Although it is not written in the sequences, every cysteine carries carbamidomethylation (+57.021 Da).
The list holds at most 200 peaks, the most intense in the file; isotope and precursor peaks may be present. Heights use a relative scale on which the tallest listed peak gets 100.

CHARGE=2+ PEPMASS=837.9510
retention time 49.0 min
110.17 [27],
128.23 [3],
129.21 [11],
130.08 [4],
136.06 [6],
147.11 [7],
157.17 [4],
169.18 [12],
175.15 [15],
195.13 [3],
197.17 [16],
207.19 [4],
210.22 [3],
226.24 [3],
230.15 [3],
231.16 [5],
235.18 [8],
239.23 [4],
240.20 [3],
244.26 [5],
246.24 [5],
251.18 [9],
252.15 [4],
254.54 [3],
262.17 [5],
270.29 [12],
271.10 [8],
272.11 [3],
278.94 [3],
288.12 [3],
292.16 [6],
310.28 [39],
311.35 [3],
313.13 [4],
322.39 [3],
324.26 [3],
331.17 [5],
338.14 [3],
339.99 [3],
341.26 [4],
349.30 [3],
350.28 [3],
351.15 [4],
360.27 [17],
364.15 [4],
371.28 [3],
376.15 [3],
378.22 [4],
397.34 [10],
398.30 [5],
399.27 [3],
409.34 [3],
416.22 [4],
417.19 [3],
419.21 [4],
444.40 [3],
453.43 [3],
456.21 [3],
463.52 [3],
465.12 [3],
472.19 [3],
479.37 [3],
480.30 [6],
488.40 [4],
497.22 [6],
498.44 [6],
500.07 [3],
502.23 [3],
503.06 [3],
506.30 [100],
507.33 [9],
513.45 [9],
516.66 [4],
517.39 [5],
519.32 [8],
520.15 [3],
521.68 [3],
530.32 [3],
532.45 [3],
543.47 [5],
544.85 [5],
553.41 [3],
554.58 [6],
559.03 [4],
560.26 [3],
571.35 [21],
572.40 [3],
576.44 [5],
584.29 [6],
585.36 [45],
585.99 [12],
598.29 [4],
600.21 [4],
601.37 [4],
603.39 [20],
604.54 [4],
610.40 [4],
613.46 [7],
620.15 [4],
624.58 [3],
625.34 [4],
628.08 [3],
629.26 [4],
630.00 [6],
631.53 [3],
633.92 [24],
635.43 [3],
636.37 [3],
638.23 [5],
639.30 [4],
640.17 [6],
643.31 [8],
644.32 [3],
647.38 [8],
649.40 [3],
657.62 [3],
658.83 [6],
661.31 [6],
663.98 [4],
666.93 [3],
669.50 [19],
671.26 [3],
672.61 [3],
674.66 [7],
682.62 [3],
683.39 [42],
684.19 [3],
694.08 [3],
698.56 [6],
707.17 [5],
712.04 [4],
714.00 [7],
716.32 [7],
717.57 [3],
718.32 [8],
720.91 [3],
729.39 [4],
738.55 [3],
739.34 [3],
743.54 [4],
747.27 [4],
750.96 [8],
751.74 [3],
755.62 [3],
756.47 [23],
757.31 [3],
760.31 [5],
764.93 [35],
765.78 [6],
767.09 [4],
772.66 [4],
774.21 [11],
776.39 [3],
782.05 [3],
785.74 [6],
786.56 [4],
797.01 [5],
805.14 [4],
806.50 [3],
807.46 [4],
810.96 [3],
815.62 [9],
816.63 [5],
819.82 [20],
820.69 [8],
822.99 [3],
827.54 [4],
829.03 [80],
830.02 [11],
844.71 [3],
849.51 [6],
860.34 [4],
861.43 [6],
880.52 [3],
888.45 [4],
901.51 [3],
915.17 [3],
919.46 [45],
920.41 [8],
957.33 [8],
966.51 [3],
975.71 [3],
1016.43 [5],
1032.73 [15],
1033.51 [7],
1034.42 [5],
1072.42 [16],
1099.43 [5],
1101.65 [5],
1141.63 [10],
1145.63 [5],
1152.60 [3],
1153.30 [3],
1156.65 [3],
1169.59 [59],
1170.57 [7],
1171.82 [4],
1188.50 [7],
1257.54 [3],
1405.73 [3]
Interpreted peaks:
- y1, 147.11
- y2, 310.28
- y3, 409.34
- y4, 506.30
- y5, 643.31
- y6, 756.47
- y12^2, 774.21
- b4, 513.45
- b7, 919.46
- b9, 1169.59
- b9^2, 585.36
- b10^2, 633.92
- b11^2, 683.39
- y1-18, 129.21
- y2-18, 292.16
- b7-18, 901.51
- b9-17, 1152.60
- a9, 1141.63
- b12^2 or y12-18^2, 764.93
- precursor-18^2, 829.03
- imm. H, 110.17
- imm. Y, 136.06
- y4 13C, 507.33
- y5 13C, 644.32
- y6 13C, 757.31
- b7 13C, 920.41
- b9 13C, 1170.57
Candidate peptides:
1) KLRDQYDLHPVYK: secure
Monoisotopic mass: 1673.8889 Da
Precursor error: -0.9 ppm
Intensity explained: 42%
Bonds covered: 8 of 12
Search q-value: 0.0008
Observed mass: 1673.887 Da
Order taken from the database: L2-D4, Q5-D7

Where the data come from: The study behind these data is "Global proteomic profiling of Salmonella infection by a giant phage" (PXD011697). Sample details: organism: Salmonella enterica serovar Typhimurium; material: cells; medium: M9CA medium with glucose. The proteins were cleaved with trypsin. MS used: Orbitrap Fusion Lumos. Fragment tolerance: 0.5 m/z.